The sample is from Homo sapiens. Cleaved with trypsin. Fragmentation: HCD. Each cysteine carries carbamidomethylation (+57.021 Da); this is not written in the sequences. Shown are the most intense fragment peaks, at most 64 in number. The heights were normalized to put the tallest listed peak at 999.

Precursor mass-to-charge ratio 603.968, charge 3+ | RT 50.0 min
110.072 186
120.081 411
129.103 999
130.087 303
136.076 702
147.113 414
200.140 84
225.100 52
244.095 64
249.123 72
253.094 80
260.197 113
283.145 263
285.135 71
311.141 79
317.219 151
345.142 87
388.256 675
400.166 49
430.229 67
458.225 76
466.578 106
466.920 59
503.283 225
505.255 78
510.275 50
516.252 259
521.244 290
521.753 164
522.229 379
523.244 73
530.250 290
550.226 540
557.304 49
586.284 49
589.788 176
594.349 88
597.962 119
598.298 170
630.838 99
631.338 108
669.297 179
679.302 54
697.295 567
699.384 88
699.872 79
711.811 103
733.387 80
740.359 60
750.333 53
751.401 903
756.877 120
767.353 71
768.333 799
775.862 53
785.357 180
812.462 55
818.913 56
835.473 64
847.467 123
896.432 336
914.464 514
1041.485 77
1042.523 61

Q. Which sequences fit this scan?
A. (-17.03)-QSVDHFAKYFTDAGLK
Est. probability: 0.99
Could also be: none in contention

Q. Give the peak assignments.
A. y1-H2O at 129.103, y7 at 751.401, b7 at 768.333, imm(Y) at 136.076, y4 at 388.256, b6 at 697.295, b5 at 550.226, y8 at 914.464, y1 at 147.113, imm(F) at 120.081, a5 at 522.229, b8 at 896.432, y1-NH3 at 130.087, b9-H2O++ at 521.244, b9++ at 530.250, internal YF-CO at 283.145, y5 at 503.283, imm(H) at 110.072, a6 at 669.297, p-H2O+++ 13C at 598.298, y3 at 317.219, y13++ at 756.877, p-H2O+++ at 597.962, y2 at 260.197, y11++ 13C at 631.338, y11++ at 630.838, internal TDAG at 345.142, internal AK at 200.140, internal DH at 253.094, y7-H2O at 733.387, internal YF at 311.141, b9-H2O at 1041.485, internal FT at 249.123, internal HF at 285.135, internal DAG at 244.095, internal DH-CO at 225.100, internal FAKY at 510.275, y10++ at 557.304

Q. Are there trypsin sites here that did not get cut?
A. The count is 1, after K8.

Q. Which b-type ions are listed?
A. b5, b6, b7, b8 and b9.

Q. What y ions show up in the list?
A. y1, y2, y3, y4, y5, y7, y8, y10, y11 and y13.